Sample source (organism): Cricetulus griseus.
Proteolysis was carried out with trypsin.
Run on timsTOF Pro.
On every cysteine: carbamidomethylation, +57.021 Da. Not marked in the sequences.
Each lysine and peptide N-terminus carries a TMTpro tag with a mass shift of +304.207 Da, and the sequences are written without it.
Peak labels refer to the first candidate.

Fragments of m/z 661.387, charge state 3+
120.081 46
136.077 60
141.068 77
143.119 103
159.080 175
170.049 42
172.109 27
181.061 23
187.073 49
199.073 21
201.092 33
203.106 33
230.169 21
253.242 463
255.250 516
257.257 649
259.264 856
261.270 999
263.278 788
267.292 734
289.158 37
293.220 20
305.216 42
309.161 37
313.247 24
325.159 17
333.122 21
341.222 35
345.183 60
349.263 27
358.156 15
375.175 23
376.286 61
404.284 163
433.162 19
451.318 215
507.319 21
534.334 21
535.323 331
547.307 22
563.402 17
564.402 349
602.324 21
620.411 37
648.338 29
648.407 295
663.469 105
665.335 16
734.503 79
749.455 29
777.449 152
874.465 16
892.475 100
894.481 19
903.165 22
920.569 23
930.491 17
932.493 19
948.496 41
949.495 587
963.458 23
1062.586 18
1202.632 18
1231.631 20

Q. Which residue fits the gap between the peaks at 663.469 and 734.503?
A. With a residue mass of 71.037, alanine (A) matches the gap of 71.034.

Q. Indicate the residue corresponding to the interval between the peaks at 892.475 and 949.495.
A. The step is 57.020; glycine (G) has residue mass 57.021 and matches it.

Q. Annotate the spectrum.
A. b6 = 949.495 | y2 = 564.402 | b2 = 535.323 | b3 = 648.407 | y1 = 451.318 | b1 = 404.284 | b4 = 777.449 | y3 = 663.469 | b5 = 892.475 | y4 = 734.503 | a1 = 376.286 | tag ion = 305.216 | a3 = 620.411 | a4 = 749.455 | y6 = 920.569 | a2 = 507.319 | b7 = 1062.586 | b5-H2O = 874.465

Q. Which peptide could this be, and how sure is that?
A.
1. VMIEDGLGEAVLK (99%)